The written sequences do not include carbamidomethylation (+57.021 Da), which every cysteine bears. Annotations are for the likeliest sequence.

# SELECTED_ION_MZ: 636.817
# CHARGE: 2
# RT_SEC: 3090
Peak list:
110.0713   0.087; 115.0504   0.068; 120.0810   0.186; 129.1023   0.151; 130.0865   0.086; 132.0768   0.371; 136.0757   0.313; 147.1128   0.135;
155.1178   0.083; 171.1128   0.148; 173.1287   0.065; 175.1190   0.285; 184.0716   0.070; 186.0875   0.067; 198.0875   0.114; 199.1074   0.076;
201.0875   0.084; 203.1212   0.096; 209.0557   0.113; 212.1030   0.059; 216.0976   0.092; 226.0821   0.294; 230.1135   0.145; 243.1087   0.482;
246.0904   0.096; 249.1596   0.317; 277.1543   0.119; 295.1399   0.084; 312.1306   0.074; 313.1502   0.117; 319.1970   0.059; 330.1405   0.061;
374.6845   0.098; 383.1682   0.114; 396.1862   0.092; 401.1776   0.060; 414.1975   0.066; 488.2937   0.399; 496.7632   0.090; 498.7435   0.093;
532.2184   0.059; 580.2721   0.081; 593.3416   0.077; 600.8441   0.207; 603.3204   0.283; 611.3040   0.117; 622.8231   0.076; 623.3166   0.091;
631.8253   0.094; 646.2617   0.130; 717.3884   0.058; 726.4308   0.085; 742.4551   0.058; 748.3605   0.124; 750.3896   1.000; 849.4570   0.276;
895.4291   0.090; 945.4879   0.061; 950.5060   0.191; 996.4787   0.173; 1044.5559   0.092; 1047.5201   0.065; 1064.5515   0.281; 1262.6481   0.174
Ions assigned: 147.11 [y1 +K]; 319.20 [y3 +AT]; 611.30 [y5 +YE]; 748.36 [y6 +H]; 374.68 [y6 2+]; 895.43 [y7 +F]; 996.48 [y8 +T]; 498.74 [y8 2+]; 580.27 [y9 2+ +Y]; 277.15 [b2 +LY]; 129.10 [y1-H2O]; 130.09 [y1-NH3]; 249.16 [a2]; 110.07 [immonium H]; 120.08 [immonium F]; 136.08 [immonium Y]
Proposed peptide: LYTFHYEATK
Match probability: 99%
Elemental formula: C61H85N13O17 | Measured neutral mass: 1271.619 Da | Stretches of unproven order: Y6-E7, A8-T9

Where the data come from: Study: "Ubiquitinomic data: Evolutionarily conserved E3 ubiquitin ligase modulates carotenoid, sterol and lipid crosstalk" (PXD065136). Derived from Phaffia rhodozyma. Recorded for this sample: strain: CBS 6938; material: cells; time: 12 h culture; extract: K-ε-GG ubiquitin remnant peptide enrichment. The proteins underwent trypsin digestion. Spectra were acquired by HCD fragmentation; the instrument was Q Exactive HF-X.